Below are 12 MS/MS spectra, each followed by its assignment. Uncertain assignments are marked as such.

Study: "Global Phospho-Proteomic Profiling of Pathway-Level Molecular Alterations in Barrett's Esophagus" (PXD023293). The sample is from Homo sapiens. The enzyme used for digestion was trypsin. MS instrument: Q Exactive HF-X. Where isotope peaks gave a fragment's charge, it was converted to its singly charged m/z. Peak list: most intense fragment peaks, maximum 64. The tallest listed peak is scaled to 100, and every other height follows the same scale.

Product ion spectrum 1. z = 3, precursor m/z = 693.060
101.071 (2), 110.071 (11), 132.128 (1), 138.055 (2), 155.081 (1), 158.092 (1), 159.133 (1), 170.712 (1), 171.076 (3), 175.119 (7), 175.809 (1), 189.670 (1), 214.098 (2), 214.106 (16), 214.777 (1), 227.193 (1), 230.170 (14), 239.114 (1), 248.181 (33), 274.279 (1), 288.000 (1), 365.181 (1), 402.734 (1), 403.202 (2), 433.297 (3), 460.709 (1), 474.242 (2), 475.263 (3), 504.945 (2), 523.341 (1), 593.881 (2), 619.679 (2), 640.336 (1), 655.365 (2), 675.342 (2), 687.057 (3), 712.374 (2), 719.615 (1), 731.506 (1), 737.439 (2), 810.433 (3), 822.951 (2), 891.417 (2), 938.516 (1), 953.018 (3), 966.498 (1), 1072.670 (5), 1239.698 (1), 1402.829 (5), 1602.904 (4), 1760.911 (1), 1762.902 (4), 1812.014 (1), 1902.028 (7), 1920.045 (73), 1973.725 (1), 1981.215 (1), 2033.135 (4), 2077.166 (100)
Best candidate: TK(+229.16)K(+229.16)QELSEAEQATR (75%)
Interpreted peaks:
precursor: 2077.17
tag ion: 230.17
y1: 175.12
b8: 1402.83
b10: 1602.90
precursor-H2O(3+): 687.06
y4: 475.26
b6(2+): 593.88
immonium Q: 101.07
y8: 891.42
y6: 675.34
b9(2+): 737.44
y1-NH3: 158.09

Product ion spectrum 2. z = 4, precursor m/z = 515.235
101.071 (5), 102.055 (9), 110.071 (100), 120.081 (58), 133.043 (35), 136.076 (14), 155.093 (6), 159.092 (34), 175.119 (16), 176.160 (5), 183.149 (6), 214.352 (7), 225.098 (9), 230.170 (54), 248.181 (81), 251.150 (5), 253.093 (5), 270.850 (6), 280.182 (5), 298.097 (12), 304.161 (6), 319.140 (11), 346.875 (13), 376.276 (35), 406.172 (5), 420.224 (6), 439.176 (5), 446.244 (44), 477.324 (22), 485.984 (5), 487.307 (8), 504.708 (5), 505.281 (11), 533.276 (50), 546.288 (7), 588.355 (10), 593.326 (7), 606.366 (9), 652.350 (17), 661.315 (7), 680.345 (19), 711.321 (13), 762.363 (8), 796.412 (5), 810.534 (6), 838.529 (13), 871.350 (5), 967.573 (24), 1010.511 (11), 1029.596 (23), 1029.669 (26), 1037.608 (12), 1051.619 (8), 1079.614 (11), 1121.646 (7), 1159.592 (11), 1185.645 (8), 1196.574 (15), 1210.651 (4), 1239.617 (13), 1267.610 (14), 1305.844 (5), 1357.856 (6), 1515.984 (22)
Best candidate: (+229.16)-TDSFC(+57.02)PLHC(+57.02)PAHSHY (99%)
Monoisotopic mass: 2056.9087 Da
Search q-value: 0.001
From protein: IgGFc-binding protein (FCGBP, Q9Y6R7)
Interpreted peaks:
immonium H: 110.07
immonium F: 120.08
tag ion: 230.17
b3: 533.28
b2: 446.24
immonium C(cam): 133.04
b4: 680.35
a4: 652.35
immonium Y: 136.08
y6: 711.32
y2: 319.14
a3: 505.28
y3: 406.17
y8(2+): 504.71
y7: 871.35

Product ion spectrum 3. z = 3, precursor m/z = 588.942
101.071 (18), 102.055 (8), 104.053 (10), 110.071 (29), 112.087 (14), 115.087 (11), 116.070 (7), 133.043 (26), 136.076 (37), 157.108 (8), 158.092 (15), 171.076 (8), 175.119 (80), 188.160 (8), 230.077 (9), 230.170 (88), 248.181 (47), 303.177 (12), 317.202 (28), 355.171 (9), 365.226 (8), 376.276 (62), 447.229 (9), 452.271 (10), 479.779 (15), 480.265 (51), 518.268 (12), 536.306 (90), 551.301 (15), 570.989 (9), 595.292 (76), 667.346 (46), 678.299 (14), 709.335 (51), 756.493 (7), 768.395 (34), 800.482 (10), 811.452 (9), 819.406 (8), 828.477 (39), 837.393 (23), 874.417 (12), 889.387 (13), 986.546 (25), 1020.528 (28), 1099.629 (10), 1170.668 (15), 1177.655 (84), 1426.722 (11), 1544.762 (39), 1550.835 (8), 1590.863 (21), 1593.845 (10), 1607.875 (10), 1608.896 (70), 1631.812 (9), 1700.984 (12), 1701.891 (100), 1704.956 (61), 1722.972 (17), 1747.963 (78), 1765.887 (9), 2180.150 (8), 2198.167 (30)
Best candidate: (+229.16)-SYN(+0.98)NQC(+57.02)TMC(+57.02)K(+229.16) (98%)
Monoisotopic mass: 1763.8047 Da
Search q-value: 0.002
From protein: Serine protease inhibitor Kazal-type 5 (SPINK5, Q9NQ38)
Interpreted peaks:
y2: 536.31
tag ion: 230.17
b3: 595.29
y1: 376.28
b2: 480.27
b4: 709.34
y3: 667.35
immonium Y: 136.08
y4: 768.40
b1: 317.20
immonium C(cam): 133.04
b5: 837.39
immonium Q: 101.07
a2: 452.27
immonium M: 104.05

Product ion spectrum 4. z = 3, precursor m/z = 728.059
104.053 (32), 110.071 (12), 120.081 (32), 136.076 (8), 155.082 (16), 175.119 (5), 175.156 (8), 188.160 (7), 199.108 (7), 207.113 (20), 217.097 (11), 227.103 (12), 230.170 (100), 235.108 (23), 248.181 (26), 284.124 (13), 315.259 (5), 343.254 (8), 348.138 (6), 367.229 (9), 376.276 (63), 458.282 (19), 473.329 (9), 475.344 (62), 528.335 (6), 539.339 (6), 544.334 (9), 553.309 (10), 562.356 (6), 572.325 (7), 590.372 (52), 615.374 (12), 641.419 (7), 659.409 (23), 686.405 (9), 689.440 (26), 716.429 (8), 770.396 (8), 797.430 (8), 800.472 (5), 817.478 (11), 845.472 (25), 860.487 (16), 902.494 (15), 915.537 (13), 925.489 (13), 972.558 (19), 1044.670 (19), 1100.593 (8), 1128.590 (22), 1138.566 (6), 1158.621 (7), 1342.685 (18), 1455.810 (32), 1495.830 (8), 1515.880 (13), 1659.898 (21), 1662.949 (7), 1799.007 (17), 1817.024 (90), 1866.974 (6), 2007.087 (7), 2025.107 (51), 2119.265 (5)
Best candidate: FSMPGFK(+229.16)GEGPEVDVK(+229.16) (99%)
Monoisotopic mass: 2181.1546 Da
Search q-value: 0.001
From protein: Neuroblast differentiation-associated protein AHNAK (AHNAK, Q09666)
Interpreted peaks:
tag ion: 230.17
y13: 1817.02
y1: 376.28
y2: 475.34
y3: 590.37
immonium F: 120.08
immonium M: 104.05
y4: 689.44
internal PGFK(+229.16)GE: 845.47
b2: 235.11
internal PGFK(+229.16): 659.41
a2: 207.11
y7: 972.56
y13-H2O: 1799.01
internal PG: 155.08
y12(2+): 860.49
internal EGP: 284.12
y6: 915.54
y10: 1515.88
internal PE: 227.10
b2-H2O: 217.10
internal K(+229.16)GE: 544.33
internal PGFK(+229.16)G: 716.43
y11: 1662.95
y9: 1158.62
internal PE-CO: 199.11
internal GFK(+229.16): 562.36
b3-H2O: 348.14
y5-H2O: 800.47

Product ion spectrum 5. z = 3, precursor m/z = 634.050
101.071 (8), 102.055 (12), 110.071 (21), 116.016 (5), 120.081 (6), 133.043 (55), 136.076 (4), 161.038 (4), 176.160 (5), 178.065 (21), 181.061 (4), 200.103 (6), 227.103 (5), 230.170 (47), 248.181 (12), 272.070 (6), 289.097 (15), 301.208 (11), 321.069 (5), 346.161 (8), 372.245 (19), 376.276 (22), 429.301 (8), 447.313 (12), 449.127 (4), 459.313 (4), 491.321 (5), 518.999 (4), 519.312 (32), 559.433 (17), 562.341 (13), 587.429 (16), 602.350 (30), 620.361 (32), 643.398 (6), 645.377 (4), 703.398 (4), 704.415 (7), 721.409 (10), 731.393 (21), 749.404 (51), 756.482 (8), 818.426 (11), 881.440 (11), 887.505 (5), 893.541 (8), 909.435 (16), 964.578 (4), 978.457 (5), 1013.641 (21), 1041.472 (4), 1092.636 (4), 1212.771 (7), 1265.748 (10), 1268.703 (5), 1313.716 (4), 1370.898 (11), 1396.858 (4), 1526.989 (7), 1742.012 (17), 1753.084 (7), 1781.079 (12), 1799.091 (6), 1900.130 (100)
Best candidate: (+229.16)-K(+229.16)PTLDK(+229.16)PSPET (55%)
Interpreted peaks:
precursor: 1900.13
tag ion: 230.17
b5: 1013.64
a1: 559.43
b1: 587.43
y1-H2O: 102.06
b10: 1781.08
b6: 1370.90
y3: 346.16
a10: 1753.08
y6: 887.51
y10: 1313.72

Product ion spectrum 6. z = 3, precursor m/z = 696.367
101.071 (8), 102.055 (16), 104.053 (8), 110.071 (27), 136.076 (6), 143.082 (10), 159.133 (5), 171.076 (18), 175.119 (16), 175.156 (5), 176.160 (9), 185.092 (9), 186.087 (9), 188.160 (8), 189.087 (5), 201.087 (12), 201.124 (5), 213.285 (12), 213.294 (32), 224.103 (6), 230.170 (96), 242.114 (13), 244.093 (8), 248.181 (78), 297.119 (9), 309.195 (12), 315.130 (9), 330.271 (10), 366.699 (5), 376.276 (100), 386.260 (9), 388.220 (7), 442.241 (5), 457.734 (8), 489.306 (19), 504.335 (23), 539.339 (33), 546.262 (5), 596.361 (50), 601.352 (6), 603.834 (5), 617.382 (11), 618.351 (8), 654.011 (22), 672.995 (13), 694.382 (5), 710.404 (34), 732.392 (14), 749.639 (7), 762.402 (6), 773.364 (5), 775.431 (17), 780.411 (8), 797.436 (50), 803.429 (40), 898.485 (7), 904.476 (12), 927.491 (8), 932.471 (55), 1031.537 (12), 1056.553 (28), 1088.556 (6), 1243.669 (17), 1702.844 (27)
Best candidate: MK(+229.16)ENAEVGTTSNGYK(+229.16) (99%)
Monoisotopic mass: 2086.0770 Da
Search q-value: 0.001
From protein: Desmocollin-2 (DSC2, Q02487)
Interpreted peaks:
y1: 376.28
tag ion: 230.17
b6: 932.47
y5: 797.44
y3: 596.36
b5: 803.43
y4: 710.40
y2: 539.34
y8: 1056.55
b2: 489.31
internal TS-H2O: 171.08
a5: 775.43
immonium E: 102.06
b4: 732.39
b7: 1031.54
internal AE: 201.09
a6: 904.48
internal NA: 186.09
internal ENA: 315.13
internal ENA-H2O: 297.12
internal EN: 244.09
b3: 618.35
immonium M: 104.05
y5-NH3: 780.41
b6-H2O(2+): 457.73
y6: 898.49
b8: 1088.56
internal K(+229.16)EN: 601.35
immonium Y: 136.08
internal TS: 189.09
b4(2+): 366.70

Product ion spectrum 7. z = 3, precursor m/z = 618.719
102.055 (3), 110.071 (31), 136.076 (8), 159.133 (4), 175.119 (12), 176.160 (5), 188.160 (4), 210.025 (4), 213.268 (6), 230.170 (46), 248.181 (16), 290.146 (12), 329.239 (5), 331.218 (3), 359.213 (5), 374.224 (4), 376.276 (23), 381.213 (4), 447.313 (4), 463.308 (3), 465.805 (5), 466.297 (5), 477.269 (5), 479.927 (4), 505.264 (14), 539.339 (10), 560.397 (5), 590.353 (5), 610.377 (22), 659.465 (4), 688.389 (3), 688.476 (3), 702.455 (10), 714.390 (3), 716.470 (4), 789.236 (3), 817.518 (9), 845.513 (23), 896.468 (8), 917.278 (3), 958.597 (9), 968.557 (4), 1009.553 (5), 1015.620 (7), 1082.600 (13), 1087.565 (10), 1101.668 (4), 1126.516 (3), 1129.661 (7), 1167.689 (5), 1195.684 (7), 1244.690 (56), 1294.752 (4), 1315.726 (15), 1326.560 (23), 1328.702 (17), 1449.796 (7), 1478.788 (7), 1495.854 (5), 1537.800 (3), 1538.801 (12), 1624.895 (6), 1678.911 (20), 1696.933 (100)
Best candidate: (+229.16)-K(+229.16)DHENIVIAK(+229.16) (98%)
Monoisotopic mass: 1853.1343 Da
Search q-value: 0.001
From protein: Protein disulfide-isomerase (P4HB, P07237)
Interpreted peaks:
tag ion: 230.17
immonium H: 110.07
y1: 376.28
b5: 1082.60
b2: 702.46
b6: 1195.68
a6: 1167.69
y3: 560.40
y2: 447.31
y4: 659.47
b7: 1294.75
b4: 968.56
immonium E: 102.06

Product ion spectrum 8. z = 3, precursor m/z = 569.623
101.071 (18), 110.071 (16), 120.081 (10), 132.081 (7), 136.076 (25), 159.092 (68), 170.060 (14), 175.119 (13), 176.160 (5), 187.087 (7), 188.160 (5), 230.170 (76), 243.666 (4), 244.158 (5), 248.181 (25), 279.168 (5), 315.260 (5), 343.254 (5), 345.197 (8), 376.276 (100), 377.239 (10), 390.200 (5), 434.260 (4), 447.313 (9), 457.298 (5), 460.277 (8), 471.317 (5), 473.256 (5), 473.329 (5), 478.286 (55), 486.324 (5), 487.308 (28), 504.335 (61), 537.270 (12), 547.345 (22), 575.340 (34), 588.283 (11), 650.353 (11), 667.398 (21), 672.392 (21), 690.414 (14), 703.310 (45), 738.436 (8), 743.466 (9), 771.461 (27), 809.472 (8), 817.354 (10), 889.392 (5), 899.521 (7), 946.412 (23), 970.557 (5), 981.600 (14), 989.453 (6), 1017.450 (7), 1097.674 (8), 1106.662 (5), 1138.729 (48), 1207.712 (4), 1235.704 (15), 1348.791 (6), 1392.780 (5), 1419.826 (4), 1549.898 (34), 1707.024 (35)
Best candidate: (+229.16)-DQDDWGAWQK(+229.16) (99%)
Monoisotopic mass: 1705.8466 Da
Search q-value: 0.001
From protein: Alpha-enolase (ENO1, P06733)
Interpreted peaks:
y1: 376.28
tag ion: 230.17
immonium W: 159.09
y2: 504.34
b4: 703.31
y2-NH3: 487.31
b6: 946.41
immonium Q: 101.07
y3: 690.41
b3: 588.28
b1: 345.20
b7: 1017.45
a7: 989.45
b5: 889.39
y2-H2O: 486.32
y2-NH3(2+): 244.16
b2: 473.26

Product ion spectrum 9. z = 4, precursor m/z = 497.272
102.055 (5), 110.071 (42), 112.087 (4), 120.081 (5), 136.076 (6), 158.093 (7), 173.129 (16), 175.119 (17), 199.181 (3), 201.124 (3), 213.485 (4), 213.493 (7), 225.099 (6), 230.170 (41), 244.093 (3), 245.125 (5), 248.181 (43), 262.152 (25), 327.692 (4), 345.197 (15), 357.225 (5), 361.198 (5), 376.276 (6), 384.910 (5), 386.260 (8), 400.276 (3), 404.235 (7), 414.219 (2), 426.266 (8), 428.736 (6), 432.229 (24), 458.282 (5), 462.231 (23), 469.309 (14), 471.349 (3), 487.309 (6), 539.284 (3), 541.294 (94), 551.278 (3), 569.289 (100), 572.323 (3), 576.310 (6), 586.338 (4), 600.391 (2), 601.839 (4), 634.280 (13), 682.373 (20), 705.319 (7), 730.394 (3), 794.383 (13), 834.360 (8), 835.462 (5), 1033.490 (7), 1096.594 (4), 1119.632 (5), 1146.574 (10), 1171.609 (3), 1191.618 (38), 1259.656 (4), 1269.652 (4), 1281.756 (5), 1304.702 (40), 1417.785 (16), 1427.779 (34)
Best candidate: (+229.16)-DSHLIK(+229.16)EAGDAESR (99%)
Monoisotopic mass: 1985.0584 Da
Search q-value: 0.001
From protein: 14-3-3 protein sigma (SFN, P31947)
Interpreted peaks:
b3: 569.29
a3: 541.29
immonium H: 110.07
tag ion: 230.17
y10: 1304.70
y9: 1191.62
y2: 262.15
b2: 432.23
y4: 462.23
b4: 682.37
y1: 175.12
y11: 1417.79
b1: 345.20
y6: 634.28
y8: 834.36
y7: 705.32
y1-NH3: 158.09
a2: 404.24
internal K(+229.16)E: 487.31
internal SH: 225.10
b6(3+): 384.91
y2-NH3: 245.13
immonium E: 102.06
b7: 1281.76
immonium R-NH3: 112.09
internal IK(+229.16): 471.35
b3-H2O: 551.28
internal AGD: 244.09
internal IK(+229.16)E: 600.39
b2-H2O: 414.22

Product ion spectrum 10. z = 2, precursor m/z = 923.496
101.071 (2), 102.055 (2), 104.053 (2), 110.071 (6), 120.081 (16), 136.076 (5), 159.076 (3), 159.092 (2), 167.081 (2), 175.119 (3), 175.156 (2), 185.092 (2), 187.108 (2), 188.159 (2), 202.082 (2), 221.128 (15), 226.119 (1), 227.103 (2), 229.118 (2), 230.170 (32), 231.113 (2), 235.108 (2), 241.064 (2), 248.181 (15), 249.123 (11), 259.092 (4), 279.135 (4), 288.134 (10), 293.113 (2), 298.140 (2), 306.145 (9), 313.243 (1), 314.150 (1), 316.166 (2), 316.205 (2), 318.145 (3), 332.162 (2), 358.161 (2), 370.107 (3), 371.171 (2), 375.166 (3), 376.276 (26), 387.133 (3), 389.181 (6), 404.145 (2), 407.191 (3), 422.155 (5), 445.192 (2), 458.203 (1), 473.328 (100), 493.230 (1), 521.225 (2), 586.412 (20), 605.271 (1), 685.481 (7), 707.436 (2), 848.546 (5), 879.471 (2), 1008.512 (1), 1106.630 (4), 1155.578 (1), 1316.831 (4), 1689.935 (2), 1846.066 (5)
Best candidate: TFGTFSVEEYVLPK(+229.16) (99%)
Monoisotopic mass: 1844.9763 Da
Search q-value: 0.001
From protein: Alpha-2-macroglobulin-like protein 1 (A2ML1, A8K2U0)
Interpreted peaks:
y2: 473.33
tag ion: 230.17
y1: 376.28
y3: 586.41
immonium F: 120.08
a2: 221.13
b2: 249.12
b3-H2O: 288.13
b3: 306.15
y4: 685.48
b4-H2O: 389.18
immonium Y: 136.08
y5: 848.55
internal EEY: 422.16
internal EE: 259.09
y7: 1106.63
internal GT: 159.08
b4: 407.19
internal EEY-H2O: 404.15
internal VEEY: 521.23
internal EY: 293.11
internal VE: 229.12
internal SV: 187.11
internal FS: 235.11
internal VEE: 358.16
internal SVEE: 445.19
b2-H2O: 231.11
immonium E: 102.06

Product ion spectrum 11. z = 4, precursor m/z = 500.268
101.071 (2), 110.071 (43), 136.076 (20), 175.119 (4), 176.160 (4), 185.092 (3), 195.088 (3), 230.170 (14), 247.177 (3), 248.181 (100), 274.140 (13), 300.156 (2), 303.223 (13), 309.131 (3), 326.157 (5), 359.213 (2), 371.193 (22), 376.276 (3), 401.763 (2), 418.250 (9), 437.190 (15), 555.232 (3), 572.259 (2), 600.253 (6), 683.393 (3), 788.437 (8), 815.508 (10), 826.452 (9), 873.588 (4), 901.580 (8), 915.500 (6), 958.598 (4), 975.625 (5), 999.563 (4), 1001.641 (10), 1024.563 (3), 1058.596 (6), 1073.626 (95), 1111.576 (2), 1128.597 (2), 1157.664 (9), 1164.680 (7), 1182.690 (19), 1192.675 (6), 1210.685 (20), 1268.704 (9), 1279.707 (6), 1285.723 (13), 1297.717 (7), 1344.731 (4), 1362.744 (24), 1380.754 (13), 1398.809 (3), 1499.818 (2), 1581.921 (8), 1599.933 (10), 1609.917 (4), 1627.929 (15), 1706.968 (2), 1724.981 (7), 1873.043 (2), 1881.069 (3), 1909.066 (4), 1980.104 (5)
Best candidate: HGNQYIQVNEPWK(+229.16)R (99%)
Monoisotopic mass: 1997.0434 Da
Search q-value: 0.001
From protein: Methionine--tRNA ligase, cytoplasmic (MARS1, P56192)
Interpreted peaks:
immonium H: 110.07
immonium Y: 136.08
b4: 437.19
tag ion: 230.17
y8: 1285.72
y4: 815.51
y8-NH3: 1268.70
y7: 1157.66
b5: 600.25
y6: 1058.60
y1: 175.12
y9: 1398.81
b2: 195.09
b3: 309.13
a5: 572.26
immonium Q: 101.07

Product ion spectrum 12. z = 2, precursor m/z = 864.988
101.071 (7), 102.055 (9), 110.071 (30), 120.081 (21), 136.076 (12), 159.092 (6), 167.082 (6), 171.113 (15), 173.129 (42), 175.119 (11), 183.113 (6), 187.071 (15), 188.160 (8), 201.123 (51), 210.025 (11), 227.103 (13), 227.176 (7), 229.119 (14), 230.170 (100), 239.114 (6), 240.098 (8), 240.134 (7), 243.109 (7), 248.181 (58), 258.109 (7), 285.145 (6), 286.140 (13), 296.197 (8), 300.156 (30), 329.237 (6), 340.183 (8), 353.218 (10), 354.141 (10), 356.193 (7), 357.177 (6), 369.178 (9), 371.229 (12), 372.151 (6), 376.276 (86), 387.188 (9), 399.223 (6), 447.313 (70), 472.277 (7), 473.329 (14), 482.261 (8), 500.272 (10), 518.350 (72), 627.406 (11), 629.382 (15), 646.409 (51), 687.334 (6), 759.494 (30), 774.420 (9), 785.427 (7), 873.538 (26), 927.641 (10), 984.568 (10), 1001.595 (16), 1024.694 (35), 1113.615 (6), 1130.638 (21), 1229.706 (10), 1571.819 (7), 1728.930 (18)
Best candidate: SLLGEVEQNLQAAK(+229.16) (99%)
Monoisotopic mass: 1727.9621 Da
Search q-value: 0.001
From protein: Periplakin (PPL, O60437)
Interpreted peaks:
tag ion: 230.17
y1: 376.28
y3: 518.35
y2: 447.31
y4: 646.41
b2: 201.12
a2: 173.13
internal LGE: 300.16
y5: 759.49
y6: 873.54
y8: 1130.64
y7: 1001.60
y4-NH3: 629.38
internal GE: 187.07
internal LG: 171.11
internal EV: 229.12
internal GEV: 286.14
b4: 371.23
b5: 500.27
b4-H2O: 353.22
y9: 1229.71
internal EQN-H2O: 354.14
y7-NH3: 984.57
immonium E: 102.06
b3-H2O: 296.20
b5-H2O: 482.26
internal EQ-H2O: 240.10
immonium Q: 101.07
a5: 472.28
internal EQ: 258.11
internal QNL: 356.19
internal LL: 227.18
internal QN: 243.11
internal LGEV: 399.22
y8-NH3: 1113.62
internal VEQ: 357.18
b2-H2O: 183.11
internal EQN: 372.15